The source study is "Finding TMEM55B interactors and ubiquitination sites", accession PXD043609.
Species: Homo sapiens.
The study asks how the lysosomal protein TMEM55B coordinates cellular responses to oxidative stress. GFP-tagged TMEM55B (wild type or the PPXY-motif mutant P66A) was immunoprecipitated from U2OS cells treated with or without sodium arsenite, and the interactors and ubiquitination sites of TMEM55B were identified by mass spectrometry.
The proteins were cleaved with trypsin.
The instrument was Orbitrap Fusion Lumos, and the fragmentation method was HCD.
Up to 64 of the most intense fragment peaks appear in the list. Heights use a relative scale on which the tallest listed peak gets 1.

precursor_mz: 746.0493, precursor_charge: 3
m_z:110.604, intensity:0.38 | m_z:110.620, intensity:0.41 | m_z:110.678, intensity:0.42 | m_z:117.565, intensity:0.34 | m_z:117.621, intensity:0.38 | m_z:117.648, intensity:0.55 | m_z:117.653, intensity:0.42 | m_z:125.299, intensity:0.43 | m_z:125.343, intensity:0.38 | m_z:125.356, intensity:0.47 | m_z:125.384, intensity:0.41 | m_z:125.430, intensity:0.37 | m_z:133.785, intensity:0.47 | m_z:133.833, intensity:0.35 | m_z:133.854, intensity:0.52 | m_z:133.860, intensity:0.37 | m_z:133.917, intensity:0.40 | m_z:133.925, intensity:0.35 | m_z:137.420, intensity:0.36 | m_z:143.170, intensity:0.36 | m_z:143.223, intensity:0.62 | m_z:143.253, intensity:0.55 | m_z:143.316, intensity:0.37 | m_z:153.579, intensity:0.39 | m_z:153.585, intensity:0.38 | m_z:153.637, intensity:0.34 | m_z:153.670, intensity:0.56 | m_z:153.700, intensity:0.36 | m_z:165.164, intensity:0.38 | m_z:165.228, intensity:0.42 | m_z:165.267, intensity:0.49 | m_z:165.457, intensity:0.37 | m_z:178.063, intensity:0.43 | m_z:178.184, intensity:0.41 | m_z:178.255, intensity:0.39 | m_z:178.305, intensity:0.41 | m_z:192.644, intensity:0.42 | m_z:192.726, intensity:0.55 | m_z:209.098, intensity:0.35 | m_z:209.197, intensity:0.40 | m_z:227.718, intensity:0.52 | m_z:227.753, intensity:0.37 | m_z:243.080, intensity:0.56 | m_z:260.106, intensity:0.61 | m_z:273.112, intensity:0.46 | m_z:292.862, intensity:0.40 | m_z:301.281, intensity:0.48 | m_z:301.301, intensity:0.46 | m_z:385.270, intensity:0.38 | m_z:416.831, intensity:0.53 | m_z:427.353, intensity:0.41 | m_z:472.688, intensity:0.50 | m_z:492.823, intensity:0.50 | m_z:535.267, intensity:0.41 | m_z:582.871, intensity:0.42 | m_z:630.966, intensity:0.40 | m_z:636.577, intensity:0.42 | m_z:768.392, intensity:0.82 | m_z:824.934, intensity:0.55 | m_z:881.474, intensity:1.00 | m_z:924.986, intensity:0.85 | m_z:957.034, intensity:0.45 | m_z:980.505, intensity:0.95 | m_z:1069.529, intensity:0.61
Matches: {"VC[+57.0215]QSLINVEGKM[+15.9949]HQHVVK[+114.0429]": "fairly high"}
PTMs: carbamidomethylation on C2, oxidation on M12 and a diglycine remnant of ubiquitin on K18; Chemical formula: C94H158N30O29S2; Theoretical neutral mass: 2235.1252 Da; Error: +0.4 ppm; Intensity explained: 16%; Source protein: Type 1 phosphatidylinositol 4,5-bisphosphate 4-phosphatase (PIP4P1, Q86T03); Residues whose order the peaks leave open: V1-C2, N7-K18
Identified fragments:
260.106  b2
768.392  y12++
824.934  y13++
881.474  y14++
924.986  y15++
980.505  y16-NH3++